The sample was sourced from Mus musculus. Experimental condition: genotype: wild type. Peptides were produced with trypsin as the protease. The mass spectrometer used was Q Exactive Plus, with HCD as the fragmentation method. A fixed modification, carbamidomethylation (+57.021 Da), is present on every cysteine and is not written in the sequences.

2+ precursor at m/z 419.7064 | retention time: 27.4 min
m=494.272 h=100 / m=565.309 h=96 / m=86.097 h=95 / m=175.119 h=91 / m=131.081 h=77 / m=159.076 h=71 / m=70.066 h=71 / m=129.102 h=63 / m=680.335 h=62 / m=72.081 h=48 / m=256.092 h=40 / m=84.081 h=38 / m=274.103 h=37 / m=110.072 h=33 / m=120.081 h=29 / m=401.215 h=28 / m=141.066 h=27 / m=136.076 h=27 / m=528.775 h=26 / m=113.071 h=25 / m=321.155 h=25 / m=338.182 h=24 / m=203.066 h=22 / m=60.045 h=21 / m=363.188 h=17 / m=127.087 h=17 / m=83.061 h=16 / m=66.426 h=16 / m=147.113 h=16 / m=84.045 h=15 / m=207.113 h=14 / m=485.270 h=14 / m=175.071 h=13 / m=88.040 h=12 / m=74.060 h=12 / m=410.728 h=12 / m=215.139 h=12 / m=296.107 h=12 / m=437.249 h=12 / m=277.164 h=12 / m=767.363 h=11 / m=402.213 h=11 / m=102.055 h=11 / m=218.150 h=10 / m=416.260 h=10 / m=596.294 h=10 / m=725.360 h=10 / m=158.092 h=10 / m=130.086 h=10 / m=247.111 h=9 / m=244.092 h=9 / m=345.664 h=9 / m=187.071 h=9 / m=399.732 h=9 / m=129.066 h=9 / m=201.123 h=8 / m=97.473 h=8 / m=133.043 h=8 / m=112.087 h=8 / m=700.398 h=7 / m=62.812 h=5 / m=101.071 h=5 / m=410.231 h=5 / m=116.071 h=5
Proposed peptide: ASDAGVYR, probability 0.99
Formula: C35H55N11O13
Explained intensity: 54%
Protein match: Versican core protein (Vcan, E9PYH0)
Protein's organism: Mus musculus
Precursor neutral mass: 837.398 Da
Order not shown by the fragments: none
Fragment annotation: imm(S) at 60.045, imm(V) at 72.081, imm(D) at 88.040, int. AG-CO at 101.071, imm(R-NH3) at 112.087, int. AG at 129.066, a2 at 131.081, imm(Y) at 136.076, b2-H2O at 141.066, y1-NH3 at 158.092, b2 at 159.076, int. SD-CO at 175.071, y1 at 175.119, int. DA at 187.071, int. SD at 203.066, int. DAG at 244.092, b3-H2O at 256.092, b3 at 274.103, y2-NH3 at 321.155, y2 at 338.182, y3 at 437.249, y4 at 494.272, y5 at 565.309, y6 at 680.335, y7 at 767.363